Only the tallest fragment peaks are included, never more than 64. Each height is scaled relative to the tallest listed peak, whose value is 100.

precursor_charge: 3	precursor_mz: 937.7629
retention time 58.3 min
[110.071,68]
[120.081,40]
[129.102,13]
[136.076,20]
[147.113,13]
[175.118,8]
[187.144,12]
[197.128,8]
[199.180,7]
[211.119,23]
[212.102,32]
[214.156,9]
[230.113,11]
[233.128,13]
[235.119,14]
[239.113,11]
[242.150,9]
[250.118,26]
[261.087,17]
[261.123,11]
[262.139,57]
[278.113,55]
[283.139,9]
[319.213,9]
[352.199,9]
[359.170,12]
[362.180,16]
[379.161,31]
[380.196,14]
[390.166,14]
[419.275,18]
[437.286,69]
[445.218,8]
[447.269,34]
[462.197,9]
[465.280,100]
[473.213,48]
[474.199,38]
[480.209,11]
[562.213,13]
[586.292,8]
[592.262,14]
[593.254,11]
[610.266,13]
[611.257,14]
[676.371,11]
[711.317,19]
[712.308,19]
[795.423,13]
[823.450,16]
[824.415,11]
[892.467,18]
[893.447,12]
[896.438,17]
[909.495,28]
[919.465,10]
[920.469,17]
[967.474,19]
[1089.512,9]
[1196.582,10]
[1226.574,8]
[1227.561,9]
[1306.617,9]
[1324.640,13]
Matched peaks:
y1 147.113
y2 262.139
y3 480.209
y7 896.438
y8 967.474
y10 1196.582
y12 1324.640
b2 278.113
b3 379.161
y1-H2O 129.102
y3-H2O 462.197
y12-H2O 1306.617
b2-NH3 261.087
a2 250.118
GAT-H2O internal 212.102
GAT internal 230.113
LAG internal 242.150
PYE internal 390.166
PYEGD internal 562.213
F immonium 120.081
Y immonium 136.076
Best hit: NYTPYEGDESFLAGATQATTTLW[Dioxidation]DK [weak, 40%]
Precursor neutral mass: 2810.267 Da

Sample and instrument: Enzymatic digestion was performed using trypsin. Instrument and fragmentation method: Q Exactive, HCD.